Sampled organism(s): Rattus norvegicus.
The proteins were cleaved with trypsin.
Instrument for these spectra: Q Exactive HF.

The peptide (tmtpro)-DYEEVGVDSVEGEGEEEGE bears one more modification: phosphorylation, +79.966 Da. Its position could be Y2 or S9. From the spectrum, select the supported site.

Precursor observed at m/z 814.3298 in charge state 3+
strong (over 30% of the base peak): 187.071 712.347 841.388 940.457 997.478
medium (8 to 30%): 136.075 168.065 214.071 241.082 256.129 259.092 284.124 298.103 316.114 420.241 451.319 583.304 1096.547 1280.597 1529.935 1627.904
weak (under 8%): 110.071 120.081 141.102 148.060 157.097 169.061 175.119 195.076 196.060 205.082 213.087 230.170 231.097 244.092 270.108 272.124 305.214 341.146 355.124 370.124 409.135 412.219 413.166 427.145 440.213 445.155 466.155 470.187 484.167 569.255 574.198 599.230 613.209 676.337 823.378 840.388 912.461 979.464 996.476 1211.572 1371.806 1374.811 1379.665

The modified residue is S9: (tmtpro)-DYEEVGVDS(ph)VEGEGEEEGE. Placement on S9 fits b_4 at 841.388, b_5 at 940.457 and b_6 at 997.478; placement on Y2 does not.

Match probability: 0.99
What each peak is:
136.075  imm. Y
148.060  y_1
157.097  internal-VG
187.071  y_2-H2O
205.082  y_2
231.097  internal-EE-CO
241.082  internal-EE-H2O
244.092  internal-GEG
259.092  internal-EE
272.124  internal-GVD
305.214  whole tag
316.114  y_3-H2O
420.241  b_1
445.155  y_4-H2O
574.198  y_5-H2O
583.304  b_2
712.347  b_3
823.378  b_4-H2O
841.388  b_4
912.461  a_5
940.457  b_5
979.464  b_6-H2O
997.478  b_6
1096.547  b_7
1211.572  b_8
1280.597  b_9-H3PO4
1379.665  b_10-H3PO4